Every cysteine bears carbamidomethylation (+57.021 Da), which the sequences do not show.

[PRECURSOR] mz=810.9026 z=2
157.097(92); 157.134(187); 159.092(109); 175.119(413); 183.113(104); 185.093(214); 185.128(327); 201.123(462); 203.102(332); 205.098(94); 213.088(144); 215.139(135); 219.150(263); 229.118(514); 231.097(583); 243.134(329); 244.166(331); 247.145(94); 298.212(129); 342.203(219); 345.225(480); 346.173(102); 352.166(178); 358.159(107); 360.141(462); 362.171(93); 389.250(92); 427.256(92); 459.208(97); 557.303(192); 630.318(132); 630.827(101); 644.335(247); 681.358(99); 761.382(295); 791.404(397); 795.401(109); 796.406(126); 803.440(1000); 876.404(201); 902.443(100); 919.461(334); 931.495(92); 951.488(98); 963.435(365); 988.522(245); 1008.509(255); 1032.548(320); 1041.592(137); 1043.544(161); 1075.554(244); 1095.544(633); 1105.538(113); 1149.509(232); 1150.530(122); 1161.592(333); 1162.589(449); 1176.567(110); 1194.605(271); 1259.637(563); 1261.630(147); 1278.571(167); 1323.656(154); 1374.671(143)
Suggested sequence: VFDPSSGQPFAEIAR
ID confidence: 0.99
PTMs: none; Formula: C73H109N19O23; Bond coverage: 8 of 14; Protein: Gamma-Glu-gamma-aminobutyraldehyde dehydrogenase, NAD(P)H-dependent (puuC, Q1LQL3); Species: Cupriavidus metallidurans; Measured neutral mass: 1619.791 Da; Order not fixed by the main ion series: V1-F2, P9-A14
Ions assigned:
m/z 175.12: y1
m/z 219.15: a2
m/z 247.15: b2
m/z 362.17: b3
m/z 630.32: y12^2
m/z 803.44: y7
m/z 931.50: y8
m/z 988.52: y9
m/z 1075.55: y10
m/z 1162.59: y11
m/z 1259.64: y12
m/z 1374.67: y13
Another precursor seems to contribute: TEEVELQFSPDGIR/2 at m/z 810.40, with b2 231.10, y3 345.23, b3 360.14, b4 459.21, y5 557.30, y6 644.34, y7 791.40, y8 919.46, y9 1032.55, y10 1161.59

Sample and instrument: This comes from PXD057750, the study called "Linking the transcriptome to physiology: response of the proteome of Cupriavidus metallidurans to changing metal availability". Material from Cupriavidus metallidurans CH34 was analysed. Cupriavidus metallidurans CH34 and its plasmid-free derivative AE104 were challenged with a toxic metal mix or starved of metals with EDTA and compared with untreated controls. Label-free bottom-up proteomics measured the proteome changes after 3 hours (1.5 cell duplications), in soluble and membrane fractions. The sample: medium: Tris-buffered mineral salt medium with sodium gluconate. The digestion used trypsin. Fragmentation was carried out by HCD, with Orbitrap Exploris 480 as the instrument.